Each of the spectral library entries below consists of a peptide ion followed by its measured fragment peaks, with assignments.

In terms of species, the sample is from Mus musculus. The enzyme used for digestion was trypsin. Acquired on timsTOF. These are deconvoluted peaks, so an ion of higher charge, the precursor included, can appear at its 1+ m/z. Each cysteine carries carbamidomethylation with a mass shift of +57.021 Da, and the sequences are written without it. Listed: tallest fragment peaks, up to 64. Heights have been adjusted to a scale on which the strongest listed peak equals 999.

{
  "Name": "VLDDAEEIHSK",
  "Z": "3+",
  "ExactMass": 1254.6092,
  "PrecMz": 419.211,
  "peakList": [[928.43, 49, "y(8)"], [813.41, 222, "y(7)"], [742.37, 238, "y(6)"], [724.36, 77, "y(6)-H2O"], [613.33, 262, "y(5)"], [595.32, 45, "y(5)-H2O"], [586.37, 84], [576.30, 49], [490.24, 63], [484.29, 109, "y(4)"], [407.21, 62, "y(7)^2+"], [371.20, 333, "y(3)"], [362.68, 89, "y(6)-H2O^2+"], [344.15, 100, "internal LDD"], [338.19, 35, "internal IHS"], [317.22, 36], [314.15, 39], [302.10, 152, "internal DDA"], [301.13, 73], [265.12, 36], [251.15, 218], [235.15, 81], [234.15, 221, "y(2)"], [231.06, 476], [229.12, 141], [225.10, 173], [223.16, 98], [215.14, 39], [213.16, 36, "b(2)"], [206.99, 35], [204.13, 379], [203.07, 195], [201.12, 181], [201.09, 65], [187.14, 96], [187.07, 65], [185.16, 999, "a(2)"], [185.13, 38], [185.06, 290], [183.11, 111], [175.12, 282], [173.09, 35], [171.08, 35], [166.06, 57], [159.08, 152], [157.13, 50], [157.06, 58], [156.08, 35], [149.02, 51], [147.11, 363, "y(1)"], [143.12, 331], [136.08, 771], [130.09, 173, "y(1)-NH3"], [130.05, 58], [129.10, 753, "y(1)-H2O"], [120.08, 778], [118.09, 59], [111.12, 35], [110.07, 972, "H immonium"], [102.06, 314, "E immonium"], [101.11, 34, "K immonium"], [88.04, 67, "D immonium"], [87.10, 70], [87.06, 58]]
}
ID confidence: 99%